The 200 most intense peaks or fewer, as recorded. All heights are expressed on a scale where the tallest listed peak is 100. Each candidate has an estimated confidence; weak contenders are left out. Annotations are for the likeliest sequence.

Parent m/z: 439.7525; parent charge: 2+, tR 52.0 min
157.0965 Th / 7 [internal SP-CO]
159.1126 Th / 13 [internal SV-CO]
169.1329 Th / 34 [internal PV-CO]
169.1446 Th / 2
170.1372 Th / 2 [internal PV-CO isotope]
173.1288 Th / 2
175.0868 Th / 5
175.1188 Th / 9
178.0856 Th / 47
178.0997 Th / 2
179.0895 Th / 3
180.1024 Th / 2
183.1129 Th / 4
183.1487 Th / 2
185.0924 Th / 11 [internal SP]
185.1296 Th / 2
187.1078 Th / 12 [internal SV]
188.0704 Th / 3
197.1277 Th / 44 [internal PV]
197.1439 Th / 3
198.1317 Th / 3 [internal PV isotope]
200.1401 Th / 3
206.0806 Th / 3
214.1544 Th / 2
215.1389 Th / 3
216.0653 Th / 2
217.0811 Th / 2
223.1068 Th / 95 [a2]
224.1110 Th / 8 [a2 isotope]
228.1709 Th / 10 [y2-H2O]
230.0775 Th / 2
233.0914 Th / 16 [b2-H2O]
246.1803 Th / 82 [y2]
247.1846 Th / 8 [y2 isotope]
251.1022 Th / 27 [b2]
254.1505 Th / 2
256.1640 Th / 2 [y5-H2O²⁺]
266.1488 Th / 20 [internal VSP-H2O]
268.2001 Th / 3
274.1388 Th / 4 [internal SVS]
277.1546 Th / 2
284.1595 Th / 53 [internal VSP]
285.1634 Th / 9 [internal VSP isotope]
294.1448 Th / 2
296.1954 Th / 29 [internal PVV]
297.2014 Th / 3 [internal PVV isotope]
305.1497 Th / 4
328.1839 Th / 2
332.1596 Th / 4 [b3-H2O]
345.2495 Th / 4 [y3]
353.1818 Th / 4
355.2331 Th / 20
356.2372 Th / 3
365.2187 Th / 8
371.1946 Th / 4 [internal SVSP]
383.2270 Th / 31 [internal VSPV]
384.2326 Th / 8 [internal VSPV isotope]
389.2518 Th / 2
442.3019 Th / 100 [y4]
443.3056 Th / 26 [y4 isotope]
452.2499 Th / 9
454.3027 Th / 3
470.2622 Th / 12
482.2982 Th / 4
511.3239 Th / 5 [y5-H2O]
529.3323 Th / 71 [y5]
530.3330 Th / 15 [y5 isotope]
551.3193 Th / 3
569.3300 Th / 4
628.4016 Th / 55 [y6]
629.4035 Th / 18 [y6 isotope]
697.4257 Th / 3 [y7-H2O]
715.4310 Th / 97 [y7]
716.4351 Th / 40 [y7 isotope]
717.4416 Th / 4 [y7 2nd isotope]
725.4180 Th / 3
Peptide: YSVSPVVK - 0.99
PTMs: none
Chemical formula: C41H67N9O12
Mass error: -0.5 ppm
Share of listed intensity explained: 84%
Cleavages seen: 6 of 7
Order not shown by the fragments: V7-K8

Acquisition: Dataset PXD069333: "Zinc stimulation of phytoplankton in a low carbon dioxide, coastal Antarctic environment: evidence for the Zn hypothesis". Enzyme: trypsin. Analysis was carried out on Orbitrap Fusion.